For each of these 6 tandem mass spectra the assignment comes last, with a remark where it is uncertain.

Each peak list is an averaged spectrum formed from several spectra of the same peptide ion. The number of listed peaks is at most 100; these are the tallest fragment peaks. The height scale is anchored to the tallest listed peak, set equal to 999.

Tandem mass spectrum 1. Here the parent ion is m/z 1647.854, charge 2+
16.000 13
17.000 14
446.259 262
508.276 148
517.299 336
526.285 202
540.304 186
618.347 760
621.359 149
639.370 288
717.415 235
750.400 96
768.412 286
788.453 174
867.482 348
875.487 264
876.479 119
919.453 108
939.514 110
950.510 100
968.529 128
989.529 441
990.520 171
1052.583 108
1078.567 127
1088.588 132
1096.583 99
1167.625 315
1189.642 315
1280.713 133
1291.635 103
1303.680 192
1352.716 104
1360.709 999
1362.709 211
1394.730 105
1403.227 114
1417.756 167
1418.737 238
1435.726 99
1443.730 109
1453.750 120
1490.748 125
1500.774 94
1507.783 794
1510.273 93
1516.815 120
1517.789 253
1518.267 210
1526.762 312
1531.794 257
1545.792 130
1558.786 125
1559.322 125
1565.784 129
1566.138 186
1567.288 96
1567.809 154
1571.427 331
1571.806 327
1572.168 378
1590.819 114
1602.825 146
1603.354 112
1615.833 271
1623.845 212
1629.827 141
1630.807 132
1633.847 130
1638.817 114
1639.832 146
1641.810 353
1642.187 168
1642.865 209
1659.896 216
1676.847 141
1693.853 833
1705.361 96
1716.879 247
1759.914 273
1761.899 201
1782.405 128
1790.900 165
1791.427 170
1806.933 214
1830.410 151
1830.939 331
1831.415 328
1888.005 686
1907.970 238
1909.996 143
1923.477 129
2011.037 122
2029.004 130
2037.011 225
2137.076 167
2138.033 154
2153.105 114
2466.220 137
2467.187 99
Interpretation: LKPFGATIN(deam)NTTQTLWFGNTVNSAVTAIDAK - 0.50; or LKPFGATINN(deam)TTQTLWFGNTVNSAVTAIDAK - 0.45
Organism: Escherichia coli
Identified fragments, taking the likeliest candidate: 446.259 y4, 517.299 y5, 618.347 y6, 717.415 y7, 788.453 y8, 875.487 y9, 989.529 y10, 1088.588 y11, 1189.642 y12, 1303.680 y13, 1360.709 y14, 1507.783 y15, 1693.853 y16, 1806.933 y17, 1907.970 y18, 2137.076 y20, 2467.187 y23, 1490.748 y15-17, 1676.847 y16-17, 1518.267 y29-18^2, 1565.784 b30-18^2, 1638.817 precursor-18^2, 876.479 y9 isotope, 990.520 y10 isotope

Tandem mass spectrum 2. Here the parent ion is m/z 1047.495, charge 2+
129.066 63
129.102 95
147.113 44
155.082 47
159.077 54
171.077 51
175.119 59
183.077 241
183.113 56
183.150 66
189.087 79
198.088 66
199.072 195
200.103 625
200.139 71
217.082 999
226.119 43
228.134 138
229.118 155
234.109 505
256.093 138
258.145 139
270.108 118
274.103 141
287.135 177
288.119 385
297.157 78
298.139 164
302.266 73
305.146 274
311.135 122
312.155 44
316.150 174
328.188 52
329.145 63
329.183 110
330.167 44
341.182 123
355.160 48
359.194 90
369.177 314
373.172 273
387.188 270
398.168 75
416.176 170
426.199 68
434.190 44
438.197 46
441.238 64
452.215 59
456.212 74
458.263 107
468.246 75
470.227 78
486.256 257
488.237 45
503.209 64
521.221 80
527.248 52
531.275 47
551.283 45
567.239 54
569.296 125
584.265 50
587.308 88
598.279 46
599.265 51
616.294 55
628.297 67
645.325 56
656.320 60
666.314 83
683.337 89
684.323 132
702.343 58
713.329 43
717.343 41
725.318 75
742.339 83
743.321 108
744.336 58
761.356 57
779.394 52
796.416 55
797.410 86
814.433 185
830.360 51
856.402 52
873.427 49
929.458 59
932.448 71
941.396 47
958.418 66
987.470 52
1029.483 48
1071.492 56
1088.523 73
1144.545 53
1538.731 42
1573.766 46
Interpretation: LDSAVTNLN(deam)NTTTNLSEAQS - 0.80; or LDSAVTNLNN(deam)TTTNLSEAQS - 0.15
Organism: Escherichia coli
Identified fragments, taking the likeliest candidate: 234.109 y2, 305.146 y3, 434.190 y4, 521.221 y5, 229.118 b2, 316.150 b3, 387.188 b4, 486.256 b5, 587.308 b6, 814.433 b8, 929.458 b9, 1144.545 b11, 1573.766 b15, 217.082 y2-17, 287.135 y3-18, 288.119 y3-17, 416.176 y4-18, 503.209 y5-18, 616.294 y6-18, 298.139 b3-18, 369.177 b4-18, 468.246 b5-18, 569.296 b6-18, 683.337 b7-18, 684.323 b7-17, 796.416 b8-18, 797.410 b8-17, 359.194 a4, 458.263 a5, 159.077 internal SA, 200.103 internal AQ, 200.139 internal NL-28, 228.134 internal NL, 256.093 internal DSA-18, 258.145 internal SAV, 274.103 internal DSA, 311.135 internal EAQ-18, 312.155 internal LSE-18, 329.145 internal EAQ, 329.183 internal TNL, 330.167 internal LSE, 373.172 internal DSAV

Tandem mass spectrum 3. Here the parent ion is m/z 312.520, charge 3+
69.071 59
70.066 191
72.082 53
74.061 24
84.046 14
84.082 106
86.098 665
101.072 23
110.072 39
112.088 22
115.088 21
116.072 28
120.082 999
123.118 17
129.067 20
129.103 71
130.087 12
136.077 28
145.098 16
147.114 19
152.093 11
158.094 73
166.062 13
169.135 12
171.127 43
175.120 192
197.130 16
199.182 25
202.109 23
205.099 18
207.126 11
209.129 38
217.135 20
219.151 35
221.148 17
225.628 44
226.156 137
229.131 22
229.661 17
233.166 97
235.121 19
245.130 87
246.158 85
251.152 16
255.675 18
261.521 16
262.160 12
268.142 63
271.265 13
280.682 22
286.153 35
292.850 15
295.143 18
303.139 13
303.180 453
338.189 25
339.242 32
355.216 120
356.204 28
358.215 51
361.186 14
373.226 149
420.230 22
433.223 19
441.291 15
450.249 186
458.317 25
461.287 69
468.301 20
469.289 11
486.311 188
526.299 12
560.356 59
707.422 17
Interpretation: KPFIFGAR - 0.99
Modified residues: none; Chemical formula: C46H70N12O9; Organism: Escherichia coli
Identified fragments: 175.120 y1, 246.158 y2, 303.180 y3, 152.093 y3^2, 450.249 y4, 225.628 y4^2, 226.156 b2, 373.226 b3, 486.311 b4, 158.094 y1-17, 229.131 y2-17, 286.153 y3-17, 433.223 y4-17, 209.129 b2-17, 355.216 b3-18, 468.301 b4-18, 469.289 b4-17, 458.317 a4, 101.072 internal GA-28, 129.067 internal GA, 205.099 internal FG, 217.135 internal PF-28, 245.130 internal PF, 358.215 internal PFI, 70.066 immonium P, 84.082 immonium K-17, 86.098 immonium L/I, 112.088 immonium R-17, 120.082 immonium F

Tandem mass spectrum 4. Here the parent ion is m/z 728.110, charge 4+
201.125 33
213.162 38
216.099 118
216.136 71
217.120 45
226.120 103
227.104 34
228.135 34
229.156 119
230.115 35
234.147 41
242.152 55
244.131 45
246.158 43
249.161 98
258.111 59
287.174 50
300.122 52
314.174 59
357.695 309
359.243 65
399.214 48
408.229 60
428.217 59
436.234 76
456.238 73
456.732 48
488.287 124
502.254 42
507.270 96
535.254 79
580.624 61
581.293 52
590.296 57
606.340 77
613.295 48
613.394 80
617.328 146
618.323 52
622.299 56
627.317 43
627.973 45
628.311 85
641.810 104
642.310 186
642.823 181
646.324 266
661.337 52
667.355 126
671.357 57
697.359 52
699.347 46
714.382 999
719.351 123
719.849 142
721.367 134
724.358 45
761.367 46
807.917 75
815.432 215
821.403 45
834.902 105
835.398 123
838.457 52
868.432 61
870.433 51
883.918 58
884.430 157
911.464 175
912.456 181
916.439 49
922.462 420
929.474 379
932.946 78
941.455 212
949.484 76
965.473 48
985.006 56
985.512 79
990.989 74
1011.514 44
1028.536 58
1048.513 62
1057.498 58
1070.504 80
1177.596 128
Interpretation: LAGGHAVDFSDHKDAFVNVNTPEELAR - 0.99
Modified residues: none; Chemical formula: C127H193N37O42; Organism: Escherichia coli
Identified fragments: 246.158 y2, 359.243 y3, 488.287 y4, 617.328 y5, 714.382 y6, 357.695 y6^2, 815.432 y7, 929.474 y8, 1028.536 y9, 242.152 b3, 436.234 b5, 507.270 b6, 606.340 b7, 721.367 b8, 868.432 b9, 1070.504 b11, 761.367 b15^2, 834.902 b16^2, 884.430 b17^2, 941.455 b18^2, 627.973 b18^3, 990.989 b19^2, 912.456 b26^3, 697.359 y6-17, 399.214 y7-18^2, 911.464 y8-18, 456.238 y8-18^2, 456.732 y8-17^2, 1011.514 y9-17, 932.946 b18-17^2, 216.099 internal NT, 216.136 internal KD-28, 227.104 internal PE, 244.131 internal KD, 314.174 internal ELA, 618.323 y5 isotope, 628.311 b18^3 isotope, 835.398 b16^2 isotope

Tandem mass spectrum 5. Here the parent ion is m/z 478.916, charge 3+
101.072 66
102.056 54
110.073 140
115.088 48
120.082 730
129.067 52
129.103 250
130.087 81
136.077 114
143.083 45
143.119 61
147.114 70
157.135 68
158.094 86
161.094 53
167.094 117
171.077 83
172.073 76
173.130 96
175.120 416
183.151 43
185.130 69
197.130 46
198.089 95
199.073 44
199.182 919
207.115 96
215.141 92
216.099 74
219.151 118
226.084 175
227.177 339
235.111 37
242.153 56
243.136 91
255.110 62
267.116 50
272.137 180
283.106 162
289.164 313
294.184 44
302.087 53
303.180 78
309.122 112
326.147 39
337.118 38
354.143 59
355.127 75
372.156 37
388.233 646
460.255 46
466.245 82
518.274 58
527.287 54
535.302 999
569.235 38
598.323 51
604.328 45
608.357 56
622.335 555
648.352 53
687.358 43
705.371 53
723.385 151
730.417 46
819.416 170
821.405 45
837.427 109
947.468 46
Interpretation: LLENGANTSFVNR - 0.99
Modified residues: none; Chemical formula: C61H99N19O21; Organism: Escherichia coli
Identified fragments: 175.120 y1, 289.164 y2, 388.233 y3, 535.302 y4, 622.335 y5, 723.385 y6, 837.427 y7, 227.177 b2, 527.287 b5, 598.323 b6, 158.094 y1-17, 272.137 y2-17, 518.274 y4-17, 604.328 y5-18, 705.371 y6-18, 819.416 y7-18, 947.468 y9-18, 199.182 a2, 101.072 internal GA-28, 129.067 internal GA, 172.073 internal NG, 198.089 internal NT-18, 207.115 internal SF-28, 215.141 internal LE-28, 216.099 internal NT, 235.111 internal SF, 243.136 internal LE, 372.156 internal ENGA, 102.056 immonium E, 120.082 immonium F

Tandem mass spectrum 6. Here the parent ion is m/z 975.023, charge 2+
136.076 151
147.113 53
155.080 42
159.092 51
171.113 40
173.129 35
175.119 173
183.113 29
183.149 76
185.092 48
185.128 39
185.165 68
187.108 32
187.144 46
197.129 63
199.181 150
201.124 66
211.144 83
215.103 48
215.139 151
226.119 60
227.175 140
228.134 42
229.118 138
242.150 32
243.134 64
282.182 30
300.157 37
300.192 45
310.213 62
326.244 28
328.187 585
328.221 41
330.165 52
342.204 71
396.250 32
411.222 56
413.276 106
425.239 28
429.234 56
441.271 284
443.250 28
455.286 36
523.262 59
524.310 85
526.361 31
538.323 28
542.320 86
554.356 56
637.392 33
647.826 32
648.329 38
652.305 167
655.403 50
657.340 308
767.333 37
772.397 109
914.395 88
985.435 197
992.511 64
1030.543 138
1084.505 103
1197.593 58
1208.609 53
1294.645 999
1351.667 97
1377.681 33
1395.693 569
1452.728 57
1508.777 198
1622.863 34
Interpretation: LDVLITPLVAFDEYGQR - 0.99
Modified residues: none; Chemical formula: C90H141N21O27; Organism: Escherichia coli
Identified fragments: 175.119 y1, 523.262 y4, 652.305 y5, 767.333 y6, 914.395 y7, 985.435 y8, 1084.505 y9, 1197.593 y10, 1294.645 y11, 647.826 y11^2, 1395.693 y12, 1508.777 y13, 229.118 b2, 328.187 b3, 441.271 b4, 554.356 b5, 655.403 b6, 1377.681 y12-18, 637.392 b6-18, 201.124 a2, 300.192 a3, 413.276 a4, 526.361 a5, 171.113 internal VA, 183.149 internal PL-28, 187.108 internal DV-28, 187.144 internal IT-28, 197.129 internal IT-18, 199.181 internal LI-28, 211.144 internal PL, 215.103 internal DV, 215.139 internal IT, 227.175 internal LI, 310.213 internal PLV, 326.244 internal VLI, 328.221 internal LIT, 136.076 immonium Y, 648.329 y11^2 isotope

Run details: Species sampled: Escherichia coli. Fragmentation technique: HCD.